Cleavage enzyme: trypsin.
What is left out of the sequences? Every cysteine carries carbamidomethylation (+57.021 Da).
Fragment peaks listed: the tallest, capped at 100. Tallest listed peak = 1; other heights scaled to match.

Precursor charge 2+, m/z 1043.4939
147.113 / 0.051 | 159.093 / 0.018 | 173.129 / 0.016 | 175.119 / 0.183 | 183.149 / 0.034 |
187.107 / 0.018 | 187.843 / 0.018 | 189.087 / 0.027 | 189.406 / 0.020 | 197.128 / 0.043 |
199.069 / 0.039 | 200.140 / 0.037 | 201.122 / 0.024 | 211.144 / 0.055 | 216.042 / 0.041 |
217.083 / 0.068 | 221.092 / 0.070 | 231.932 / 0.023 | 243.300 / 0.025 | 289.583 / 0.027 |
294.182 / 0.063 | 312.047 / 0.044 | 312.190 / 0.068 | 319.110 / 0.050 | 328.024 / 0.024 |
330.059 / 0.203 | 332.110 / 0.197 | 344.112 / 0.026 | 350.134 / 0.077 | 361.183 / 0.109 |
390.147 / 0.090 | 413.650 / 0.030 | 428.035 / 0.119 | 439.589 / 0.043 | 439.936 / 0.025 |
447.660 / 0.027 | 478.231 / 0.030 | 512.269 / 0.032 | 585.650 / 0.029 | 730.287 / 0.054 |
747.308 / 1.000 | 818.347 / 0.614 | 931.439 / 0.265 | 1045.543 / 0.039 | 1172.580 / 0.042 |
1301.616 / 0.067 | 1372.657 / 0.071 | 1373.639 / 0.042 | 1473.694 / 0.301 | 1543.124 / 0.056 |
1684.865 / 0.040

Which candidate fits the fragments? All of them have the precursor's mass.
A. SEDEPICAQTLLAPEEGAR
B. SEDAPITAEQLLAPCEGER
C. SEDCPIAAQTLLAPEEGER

Option B.

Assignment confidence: 99%
Fragment annotation:
- 175.119: y1
- 183.149: PI-CO internal
- 189.087: a2
- 199.069: b2-H2O
- 211.144: PI internal
- 217.083: b2
- 294.182: PIT-H2O internal
- 312.190: PIT internal
- 332.110: b3
- 361.183: y3
- 512.269: PITAE internal
- 730.287: y6-NH3
- 747.308: y6
- 818.347: y7
- 931.439: y8
- 1172.580: y10
- 1301.616: y11
- 1372.657: y12
- 1473.694: y13